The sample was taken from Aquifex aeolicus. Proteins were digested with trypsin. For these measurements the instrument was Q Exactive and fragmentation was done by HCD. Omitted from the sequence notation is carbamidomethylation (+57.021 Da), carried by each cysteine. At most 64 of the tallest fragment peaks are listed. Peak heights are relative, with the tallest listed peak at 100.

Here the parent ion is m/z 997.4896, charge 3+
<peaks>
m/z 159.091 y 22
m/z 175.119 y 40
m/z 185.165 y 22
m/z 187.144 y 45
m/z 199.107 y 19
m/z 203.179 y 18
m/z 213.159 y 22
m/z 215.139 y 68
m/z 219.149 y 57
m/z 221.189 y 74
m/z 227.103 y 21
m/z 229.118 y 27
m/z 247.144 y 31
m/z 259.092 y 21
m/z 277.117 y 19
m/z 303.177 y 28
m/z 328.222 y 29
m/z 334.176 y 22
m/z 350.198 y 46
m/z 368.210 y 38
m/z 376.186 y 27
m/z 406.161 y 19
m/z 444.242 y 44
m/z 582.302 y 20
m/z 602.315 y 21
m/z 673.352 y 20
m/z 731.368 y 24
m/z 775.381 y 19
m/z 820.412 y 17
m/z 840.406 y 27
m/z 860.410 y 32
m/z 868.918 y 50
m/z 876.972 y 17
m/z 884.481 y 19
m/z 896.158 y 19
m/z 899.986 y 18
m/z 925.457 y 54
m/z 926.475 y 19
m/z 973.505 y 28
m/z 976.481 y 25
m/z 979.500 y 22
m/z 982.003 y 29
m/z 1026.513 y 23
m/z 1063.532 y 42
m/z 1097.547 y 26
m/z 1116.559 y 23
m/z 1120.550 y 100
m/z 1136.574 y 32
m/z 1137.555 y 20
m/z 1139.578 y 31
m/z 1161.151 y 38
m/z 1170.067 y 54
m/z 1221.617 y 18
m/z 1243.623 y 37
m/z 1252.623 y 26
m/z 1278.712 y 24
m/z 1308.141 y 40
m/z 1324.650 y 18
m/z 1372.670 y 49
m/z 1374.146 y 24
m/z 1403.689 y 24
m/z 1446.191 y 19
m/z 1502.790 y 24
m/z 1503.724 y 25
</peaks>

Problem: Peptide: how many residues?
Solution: A total of 24 residues.

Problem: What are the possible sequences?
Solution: VFEEFVNYILGRPENFFEDEDLIR
ID confidence: 99%

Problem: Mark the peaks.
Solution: {"175.119": "y1", "219.149": "a2", "247.144": "b2", "376.186": "b3", "406.161": "internal FEE", "840.406": "y13^2", "860.410": "y14-NH3^2", "868.918": "y14^2", "925.457": "y15^2", "982.003": "y16^2", "1063.532": "y17^2", "1120.550": "y18^2", "1243.623": "y20^2", "1308.141": "y21^2", "1372.670": "y22^2", "1446.191": "y23^2"}
Probably mixed in: VDLVVFRENTDDVYAGVEFFAGTPEAK [z=3] - y4 444.242, y6 602.315, y7 673.352, y12 1252.623